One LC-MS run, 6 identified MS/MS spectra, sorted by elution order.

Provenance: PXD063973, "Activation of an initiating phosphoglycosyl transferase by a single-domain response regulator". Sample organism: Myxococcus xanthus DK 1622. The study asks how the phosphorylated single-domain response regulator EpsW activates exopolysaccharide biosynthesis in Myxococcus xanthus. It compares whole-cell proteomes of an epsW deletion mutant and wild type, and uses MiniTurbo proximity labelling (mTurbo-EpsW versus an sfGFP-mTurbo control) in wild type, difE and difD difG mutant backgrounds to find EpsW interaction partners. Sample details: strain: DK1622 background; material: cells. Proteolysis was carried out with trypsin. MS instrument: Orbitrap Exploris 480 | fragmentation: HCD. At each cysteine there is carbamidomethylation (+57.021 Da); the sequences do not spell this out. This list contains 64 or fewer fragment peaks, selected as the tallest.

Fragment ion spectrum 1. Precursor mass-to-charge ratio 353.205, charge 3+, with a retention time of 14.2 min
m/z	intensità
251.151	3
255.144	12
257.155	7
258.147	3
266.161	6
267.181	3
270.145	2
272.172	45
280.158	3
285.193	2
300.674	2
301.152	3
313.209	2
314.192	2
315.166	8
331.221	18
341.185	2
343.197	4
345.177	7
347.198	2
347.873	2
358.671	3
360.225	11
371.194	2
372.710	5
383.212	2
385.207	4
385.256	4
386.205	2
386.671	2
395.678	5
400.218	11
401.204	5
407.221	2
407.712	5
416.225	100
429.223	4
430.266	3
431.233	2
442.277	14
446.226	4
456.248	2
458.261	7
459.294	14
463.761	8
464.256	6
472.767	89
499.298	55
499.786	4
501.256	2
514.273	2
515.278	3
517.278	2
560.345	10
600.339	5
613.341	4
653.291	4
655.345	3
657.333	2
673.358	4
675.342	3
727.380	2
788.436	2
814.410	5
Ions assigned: 499.298 [y(5)], 272.172 [y(2)], 442.277 [y(4)], 255.144 [y(2)-NH3], 345.177 [b(3)], 458.261 [b(4)], 673.358 [b(7)], 385.256 [y(3)], 385.207 [b(8)-NH3++], 280.158 [b(5)++], 655.345 [b(7)-H2O], 430.266 [a(4)], 347.198 [parent-H2O+++], 300.674 [y(6)++]
Leading candidate: TKDITGGLPR
Conf.: 0.99
Theoretical neutral mass: 1056.5928 Da; Matched intensity: 29%; Backbone bonds with an ion: 6 of 9; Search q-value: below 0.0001; Neutral mass: 1056.593 Da

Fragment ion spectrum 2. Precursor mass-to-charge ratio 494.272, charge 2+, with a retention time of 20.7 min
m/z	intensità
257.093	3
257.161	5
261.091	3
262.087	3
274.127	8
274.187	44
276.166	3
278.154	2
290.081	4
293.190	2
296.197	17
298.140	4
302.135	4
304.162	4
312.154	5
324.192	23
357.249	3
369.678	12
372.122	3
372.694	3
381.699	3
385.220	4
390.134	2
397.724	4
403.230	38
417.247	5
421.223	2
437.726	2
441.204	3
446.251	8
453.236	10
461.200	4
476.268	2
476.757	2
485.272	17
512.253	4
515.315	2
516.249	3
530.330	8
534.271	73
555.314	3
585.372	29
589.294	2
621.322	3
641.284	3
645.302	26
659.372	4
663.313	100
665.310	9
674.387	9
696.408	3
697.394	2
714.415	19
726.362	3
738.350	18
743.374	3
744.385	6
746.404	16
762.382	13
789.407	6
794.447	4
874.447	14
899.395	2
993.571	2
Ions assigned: 585.372 [y(5)], 714.415 [y(6)], 874.447 [y(7)], 696.408 [y(6)-H2O], 437.726 [y(7)++], 697.394 [y(6)-NH3], 293.190 [y(5)++]
Leading candidate: ICEPLLSR
Conf.: 0.90
Theoretical neutral mass: 986.5219 Da; Matched intensity: 11%; Backbone bonds with an ion: 3 of 7; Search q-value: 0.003; Neutral mass: 986.529 Da

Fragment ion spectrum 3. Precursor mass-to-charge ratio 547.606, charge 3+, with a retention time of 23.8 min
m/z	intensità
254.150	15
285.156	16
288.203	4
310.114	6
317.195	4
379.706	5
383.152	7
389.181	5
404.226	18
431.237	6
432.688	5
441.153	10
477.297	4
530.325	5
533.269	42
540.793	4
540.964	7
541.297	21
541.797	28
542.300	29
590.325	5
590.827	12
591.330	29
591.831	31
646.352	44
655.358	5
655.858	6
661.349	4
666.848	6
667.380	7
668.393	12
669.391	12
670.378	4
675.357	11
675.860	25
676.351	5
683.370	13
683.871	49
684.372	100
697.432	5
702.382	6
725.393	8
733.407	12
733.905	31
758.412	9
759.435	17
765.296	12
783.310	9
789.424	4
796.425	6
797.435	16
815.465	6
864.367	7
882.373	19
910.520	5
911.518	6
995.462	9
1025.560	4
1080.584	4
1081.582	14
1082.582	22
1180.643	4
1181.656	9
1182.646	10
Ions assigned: 646.352 [y(6)], 533.269 [y(5)], 591.831 [y(12)-H2O++], 882.373 [b(9)], 404.226 [y(4)], 759.435 [y(7)], 765.296 [b(8)-H2O], 1182.646 [y(12)-H2O], 441.153 [b(4)], 783.310 [b(8)], 995.462 [b(10)], 383.152 [b(8)-H2O++], 864.367 [b(9)-H2O], 310.114 [b(3)], 432.688 [b(9)-H2O++], 317.195 [y(3)]
Leading candidate: DGHMPSGTVLLESAAR
Conf.: 0.99
Theoretical neutral mass: 1639.7988 Da; Matched intensity: 29%; Backbone bonds with an ion: 8 of 15; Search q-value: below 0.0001; Neutral mass: 1639.796 Da

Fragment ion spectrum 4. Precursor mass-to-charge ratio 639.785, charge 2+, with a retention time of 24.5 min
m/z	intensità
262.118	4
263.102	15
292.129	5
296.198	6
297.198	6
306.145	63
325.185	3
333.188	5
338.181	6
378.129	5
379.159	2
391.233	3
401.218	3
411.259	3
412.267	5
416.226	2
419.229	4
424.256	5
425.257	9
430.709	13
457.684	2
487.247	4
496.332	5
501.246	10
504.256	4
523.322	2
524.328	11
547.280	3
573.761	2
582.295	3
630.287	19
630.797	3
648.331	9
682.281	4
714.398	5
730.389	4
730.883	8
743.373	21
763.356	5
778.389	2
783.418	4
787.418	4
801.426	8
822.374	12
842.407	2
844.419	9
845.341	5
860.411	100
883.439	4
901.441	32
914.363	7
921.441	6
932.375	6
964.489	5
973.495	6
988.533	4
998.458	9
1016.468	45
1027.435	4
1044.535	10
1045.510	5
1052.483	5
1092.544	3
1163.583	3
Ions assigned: 1016.468 [y(8)], 901.441 [y(7)], 743.373 [y(5)], 630.287 [y(4)], 263.102 [b(2)], 501.246 [y(3)], 998.458 [y(8)-H2O], 844.419 [y(6)], 338.181 [y(2)], 378.129 [b(3)], 573.761 [y(9)-NH3++]
Leading candidate: DFDGTLEYYR
Conf.: 0.99
Theoretical neutral mass: 1277.5564 Da; Matched intensity: 29%; Backbone bonds with an ion: 7 of 9; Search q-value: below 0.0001; Neutral mass: 1277.555 Da

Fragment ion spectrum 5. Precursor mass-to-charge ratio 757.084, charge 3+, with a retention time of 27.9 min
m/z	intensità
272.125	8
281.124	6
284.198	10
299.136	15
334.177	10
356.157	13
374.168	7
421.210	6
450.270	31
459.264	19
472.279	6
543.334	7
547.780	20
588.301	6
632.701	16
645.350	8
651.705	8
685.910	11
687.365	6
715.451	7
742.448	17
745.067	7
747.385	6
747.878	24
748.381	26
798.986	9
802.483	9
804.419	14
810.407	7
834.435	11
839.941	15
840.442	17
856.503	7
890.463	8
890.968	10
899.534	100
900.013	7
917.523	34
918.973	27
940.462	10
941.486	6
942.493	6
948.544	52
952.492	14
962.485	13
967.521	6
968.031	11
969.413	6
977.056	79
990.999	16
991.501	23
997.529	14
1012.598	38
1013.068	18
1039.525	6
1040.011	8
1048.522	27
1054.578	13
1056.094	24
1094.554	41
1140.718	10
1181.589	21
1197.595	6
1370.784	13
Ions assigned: 899.534 [y(9)], 977.056 [y(19)++], 948.544 [y(18)++], 450.270 [y(9)++], 1056.094 [y(21)++], 742.448 [y(14)++], 299.136 [b(4)-H2O], 356.157 [b(5)-H2O], 1370.784 [y(13)], 685.910 [y(13)++], 1140.718 [y(11)], 802.483 [y(8)], 798.986 [y(15)++], 715.451 [y(7)], 856.503 [y(16)++], 900.013 [y(17)++], 374.168 [b(5)], 472.279 [ITEK internal]
Leading candidate: GTSAGPSDIITEKLPSGATIVVR
Conf.: 0.99
Theoretical neutral mass: 2268.2325 Da; Matched intensity: 40%; Backbone bonds with an ion: 12 of 22; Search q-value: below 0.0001; Neutral mass: 2268.230 Da
Another precursor seems to contribute: LGYSTVAVFSEADR, 2+, precursor 757.88. Ions: 334.177 [b(3)], 421.210 [b(4)], 1094.554 [y(10)], 1181.589 [y(11)]

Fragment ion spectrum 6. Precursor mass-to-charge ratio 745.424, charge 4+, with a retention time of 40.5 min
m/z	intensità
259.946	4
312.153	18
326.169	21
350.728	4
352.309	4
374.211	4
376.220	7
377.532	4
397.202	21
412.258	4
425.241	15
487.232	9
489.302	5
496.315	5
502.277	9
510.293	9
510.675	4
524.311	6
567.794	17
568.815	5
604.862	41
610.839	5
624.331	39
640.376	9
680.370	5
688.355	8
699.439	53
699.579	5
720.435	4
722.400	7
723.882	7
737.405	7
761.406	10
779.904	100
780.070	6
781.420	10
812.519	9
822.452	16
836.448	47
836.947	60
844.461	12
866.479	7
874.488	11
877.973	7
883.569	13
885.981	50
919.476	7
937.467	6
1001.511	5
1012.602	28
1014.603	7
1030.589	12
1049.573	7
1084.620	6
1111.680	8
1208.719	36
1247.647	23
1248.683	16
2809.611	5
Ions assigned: 779.904 [b(13)++], 836.947 [b(14)++ 13C], 699.439 [y(7)], 885.981 [b(15)++], 836.448 [b(14)++], 604.862 [y(12)++], 624.331 [b(10)++], 1208.719 [y(12)], 1012.602 [y(10)], 1247.647 [b(10)], 326.169 [PVE internal], 312.153 [PVD internal], 567.794 [b(9)++], 425.241 [IPVD internal], 883.569 [y(9)], 510.293 [PVEAL internal], 812.519 [y(8)], 640.376 [b(5)], 502.277 [b(8)++], 1111.680 [y(11)], 722.400 [b(12)++], 376.220 [y(4)], 866.479 [b(7)], 524.311 [PVDIV internal], 489.302 [y(5)], 496.315 [PLLAT internal]
Leading candidate: LREQLPEHMIPVDIVPVEALPLLATGK
Conf.: 0.99
Theoretical neutral mass: 2977.6675 Da; Matched intensity: 72%; Backbone bonds with an ion: 16 of 26; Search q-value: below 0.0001; Neutral mass: 2977.667 Da